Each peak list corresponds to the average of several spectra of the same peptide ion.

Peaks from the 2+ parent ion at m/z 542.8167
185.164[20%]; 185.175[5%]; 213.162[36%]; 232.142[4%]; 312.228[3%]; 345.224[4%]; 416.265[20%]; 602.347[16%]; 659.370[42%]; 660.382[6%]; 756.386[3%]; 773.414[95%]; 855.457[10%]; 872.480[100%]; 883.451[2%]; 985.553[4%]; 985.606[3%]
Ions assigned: 185.164 a2 | 213.162 b2 | 232.142 y2 | 312.228 b3 | 345.224 y3 | 416.265 y4 | 602.347 y5 | 659.370 y6 | 660.382 y6 iso1 | 756.386 y7-17 | 773.414 y7 | 855.457 y8-17 | 872.480 y8 | 985.553 y9
Hits: {"VLVNGWAIGR": 0.99}
Molecular formula: C50H81N15O12
Share of listed intensity explained: 97%
Cleavages seen: 8 of 9
Protein: Cytochrome P450 71C3 (CYP71C3, P93703)
Residues: 422-431

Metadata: Taxonomy: Zea mays. The technique used to fragment the peptides was CID.